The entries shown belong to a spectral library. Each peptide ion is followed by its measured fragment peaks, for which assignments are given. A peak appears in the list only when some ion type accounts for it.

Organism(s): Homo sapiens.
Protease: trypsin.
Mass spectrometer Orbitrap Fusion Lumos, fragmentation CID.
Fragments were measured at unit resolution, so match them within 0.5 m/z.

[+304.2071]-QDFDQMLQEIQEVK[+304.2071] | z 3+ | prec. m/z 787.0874
451.37 1.00 "y1"
452.38 0.30 "y1 13C"
548.35 0.16 "b2"
550.40 0.44 "y2"
679.55 0.25 "y3"
720.37 0.26 "b9++"
777.21 0.48 "b10++"
807.52 0.27 "y4"
841.17 0.18 "b11++"
905.32 0.43 "b12++"
920.56 0.33 "y5"
Confidence in the match: 98%

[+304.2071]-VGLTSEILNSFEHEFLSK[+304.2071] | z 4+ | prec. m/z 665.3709
451.42 0.58 "y1"
452.39 0.12 "y1 13C"
538.49 0.94 "y2"
539.48 0.24 "y2 13C"
559.43 0.14 "b8++"
651.48 0.24 "y3"
652.44 0.12 "y3 13C"
675.54 0.04 "b4"
762.67 0.16 "b5 or y10-H2O++"
771.70 0.12 "y10++"
819.25 0.11 "y11-H2O++"
866.82 0.06 "b13++"
891.52 0.12 "b6"
892.53 0.07 "b6 13C"
931.34 0.68 "b14++"
1004.81 1.00 "b15++ or b7"
1061.38 0.11 "b16++"
Confidence in the match: 99%

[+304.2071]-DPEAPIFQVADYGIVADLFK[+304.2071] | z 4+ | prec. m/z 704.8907
420.34 0.06 "b1"
451.36 0.79 "y1"
452.37 0.11 "y1 13C"
598.45 0.80 "y2"
599.43 0.16 "y2 13C"
646.51 0.11 "b3"
651.63 1.00 "b9++"
686.84 0.17 "b10++"
717.41 0.35 "b4"
718.41 0.11 "b4 13C"
749.50 0.06 "y11-H2O++"
758.72 0.41 "y11++"
826.20 0.31 "b12++"
854.50 0.18 "b13++"
872.21 0.12 "y13++"
911.14 0.25 "b14++"
927.51 0.20 "b6"
945.70 0.08 "y14++"
960.72 0.17 "b15++"
1053.79 0.08 "b17++"
1110.24 0.10 "b18++"
Confidence in the match: 99%